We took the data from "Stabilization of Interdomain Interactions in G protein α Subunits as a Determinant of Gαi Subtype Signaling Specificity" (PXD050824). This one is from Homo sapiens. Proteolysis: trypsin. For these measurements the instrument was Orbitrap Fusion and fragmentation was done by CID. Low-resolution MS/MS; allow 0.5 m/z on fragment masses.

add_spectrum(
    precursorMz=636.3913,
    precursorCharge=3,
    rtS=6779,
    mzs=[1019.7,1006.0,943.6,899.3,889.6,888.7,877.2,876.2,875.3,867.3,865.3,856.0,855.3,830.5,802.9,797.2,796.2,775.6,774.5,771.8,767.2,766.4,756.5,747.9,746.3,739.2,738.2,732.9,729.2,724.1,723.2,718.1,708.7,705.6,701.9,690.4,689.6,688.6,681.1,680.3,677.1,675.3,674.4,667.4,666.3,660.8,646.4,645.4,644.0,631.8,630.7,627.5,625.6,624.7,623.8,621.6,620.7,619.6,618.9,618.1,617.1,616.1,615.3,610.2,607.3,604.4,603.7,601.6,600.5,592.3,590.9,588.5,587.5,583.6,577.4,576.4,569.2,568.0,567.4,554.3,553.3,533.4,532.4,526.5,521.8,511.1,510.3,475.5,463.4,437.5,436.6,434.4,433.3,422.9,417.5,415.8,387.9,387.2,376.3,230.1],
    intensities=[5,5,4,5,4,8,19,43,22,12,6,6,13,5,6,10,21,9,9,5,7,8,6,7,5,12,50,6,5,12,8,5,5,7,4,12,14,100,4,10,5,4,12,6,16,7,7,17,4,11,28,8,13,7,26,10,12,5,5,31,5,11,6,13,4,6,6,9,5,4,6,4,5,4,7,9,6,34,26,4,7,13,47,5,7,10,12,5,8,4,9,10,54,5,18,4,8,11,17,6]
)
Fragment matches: 376.3 (y1) | 433.3 (y2) | 532.4 (y3) | 645.4 (y4) | 774.5 (y5) | 387.9 (y5^2) | 888.7 (y6) | 568.0 (y8^2) | 587.5 (b1) | 387.2 (b3^2) | 1019.7 (b5) | 510.3 (b5^2) | 567.4 (b6^2) | 688.6 (b8^2) | 738.2 (b9^2) | 627.5 (b2-17 or y4-18) | 630.7 (precursor-18^3) | 434.4 (y2 13C) | 533.4 (y3 13C) | 646.4 (y4 13C) | 889.6 (y6 13C)
Candidates:
#1 [+229.1629]-K[+229.1629]GEVFNELVGK[+229.1629] (99%)
Molecular formula: C79[13C]12H150N17[15N]3O23 | Monoisotopic mass: 1906.1496 Da | Intensity explained: 41% | Backbone bonds with an ion: 8 of 10 | Protein match: Integrin beta-1 (ITGB1, P05556) | Position in protein: 228-238 | Organism: Homo sapiens | Termini: one end was not made by the enzyme | Order taken from the database: G2-E3, V4-F5